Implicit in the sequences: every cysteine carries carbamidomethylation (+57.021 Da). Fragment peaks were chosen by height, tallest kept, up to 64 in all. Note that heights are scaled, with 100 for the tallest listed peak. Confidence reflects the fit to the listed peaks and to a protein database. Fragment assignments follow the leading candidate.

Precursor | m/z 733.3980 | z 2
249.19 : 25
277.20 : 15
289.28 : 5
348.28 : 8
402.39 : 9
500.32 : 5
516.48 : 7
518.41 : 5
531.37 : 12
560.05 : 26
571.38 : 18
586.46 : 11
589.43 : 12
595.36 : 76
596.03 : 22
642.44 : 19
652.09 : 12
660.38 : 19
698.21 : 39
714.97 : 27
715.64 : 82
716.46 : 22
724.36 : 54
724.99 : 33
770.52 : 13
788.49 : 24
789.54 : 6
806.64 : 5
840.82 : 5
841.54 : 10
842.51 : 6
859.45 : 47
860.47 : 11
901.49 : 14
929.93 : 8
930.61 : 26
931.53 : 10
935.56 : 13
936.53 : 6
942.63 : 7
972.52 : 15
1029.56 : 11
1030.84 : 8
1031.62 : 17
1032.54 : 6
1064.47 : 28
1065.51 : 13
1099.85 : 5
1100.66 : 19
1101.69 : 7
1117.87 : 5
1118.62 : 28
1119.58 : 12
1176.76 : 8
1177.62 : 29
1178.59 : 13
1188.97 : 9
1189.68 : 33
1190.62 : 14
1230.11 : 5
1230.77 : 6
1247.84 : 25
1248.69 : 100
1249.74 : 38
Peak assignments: y3 +AKA (289.28); y4 +L (402.39); y5 +E (531.37); y6 +E (660.38); y7 +K (788.49); y8 +A (859.45); y9 +A (930.61); y10 +T (1031.62); y10 2+ (516.48); y11 +S (1118.62); y11 2+ (560.05); y12 +A (1189.68); y12 2+ (595.36); y13 2+ +L (652.09); b2 +YL (277.20); b3 +A (348.28); b8 (806.64); b9 +E (935.56); b10 +E (1064.47); b11 +L (1177.62); b12 +A (1248.69); y8-H2O (841.54); y11-H2O (1100.66); y12-H2O 2+ (586.46); b5-H2O (518.41); b12-H2O (1230.77); a2 (249.19); b11 2+ or b6-H2O (589.43); p-H2O 2+ (724.36); y8 M+1 (860.47); y9 M+1 (931.53); b9 M+1 (936.53); y10 M+1 (1032.54); b10 M+1 (1065.51); y11 M+1 (1119.58); b11 M+1 (1178.59); y12 M+1 (1190.62); b12 M+1 (1249.74)
Call: YLASTAAKEELAKA 99%
Elemental formula: C65H108N16O22
Precursor error: -0.7 ppm
Matched intensity: 65%
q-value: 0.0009
Observed mass: 1464.781 Da
Stretches of unproven order: K13-A14

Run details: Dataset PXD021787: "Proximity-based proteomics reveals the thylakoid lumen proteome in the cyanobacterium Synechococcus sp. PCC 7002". The study covers Synechococcus sp. and Picosynechococcus sp. PCC 7002. APEX2 proximity labelling was used to map the thylakoid lumen proteome of the cyanobacterium Synechococcus sp. PCC 7002. Biotinylated proteins from cells expressing lumen-targeted PsbU-APEX2 were compared with those from cells expressing cytoplasmic GFP-APEX2 (two independent samples each) by label-free proteomics. The sample: strain: PCC 7002; material: cells; medium: A+ medium, 37 °C, continuous light; treatment: biotin-phenol 2.5 mM 30 min then H2O2 10 mM 1 min (APEX2 labelling); extract: streptavidin enrichment of biotinylated proteins, on-bead trypsin digest. Digest: trypsin. What were the spectra measured on? Q Exactive HF-X. The fragment scans are low resolution (about ±0.5 m/z).